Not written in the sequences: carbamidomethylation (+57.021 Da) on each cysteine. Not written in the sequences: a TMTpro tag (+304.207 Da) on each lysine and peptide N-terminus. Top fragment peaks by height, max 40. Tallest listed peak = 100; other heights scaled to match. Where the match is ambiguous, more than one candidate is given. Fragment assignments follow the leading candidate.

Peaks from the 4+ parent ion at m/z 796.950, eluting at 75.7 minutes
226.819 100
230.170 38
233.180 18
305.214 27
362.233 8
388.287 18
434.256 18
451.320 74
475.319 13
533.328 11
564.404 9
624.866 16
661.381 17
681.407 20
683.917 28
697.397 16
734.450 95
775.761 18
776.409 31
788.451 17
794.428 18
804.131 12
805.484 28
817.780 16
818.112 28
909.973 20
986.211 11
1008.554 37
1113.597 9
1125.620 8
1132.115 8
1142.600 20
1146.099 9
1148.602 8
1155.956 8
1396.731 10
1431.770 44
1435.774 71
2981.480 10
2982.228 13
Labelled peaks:
ion	m/z
y1 +K	451.320
y3 +PW	734.450
y4 +A	805.484
y6^2+ +EK	683.917
b1 +G	362.233
b2 +L	475.319
b4 +AD	661.381
b5 +D	776.409
b8^2+ +ANK	697.397
b11^2+ +YFD	909.973
b14^3+ +EKA	817.780
y4-NH3	788.451
tag ion	305.214
b14^3+ iso1	818.112
Match: GLADDANKYFDEKAPWK
Reliability: very high
Alternative assignments: -
Formula: C122[13C]28H230N26[15N]8O40
Calculated mass: 3183.7711 Da
Intensity explained: 43%
Cleavages seen: 9 of 16
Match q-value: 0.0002
Source protein: Methionine--tRNA ligase (metG, Q6MMA3)
Position in protein: 444-460
Organism: Bdellovibrio bacteriovorus
Neutral mass: 3183.771 Da
Residues the ladder does not order: A3-D4, A6-K8, Y9-D11, E12-K13, P15-W16

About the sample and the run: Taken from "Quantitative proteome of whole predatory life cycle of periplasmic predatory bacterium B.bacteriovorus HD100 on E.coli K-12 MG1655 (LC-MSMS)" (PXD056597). Material from Bdellovibrio bacteriovorus HD100 was analysed. The sample: strain: HD100 and K-12 MG1655; material: cell pellet; genotype: wild type; medium: Ca/HEPES buffer. Proteins were proteolysed with trypsin. Acquisition was done on Orbitrap Fusion Lumos.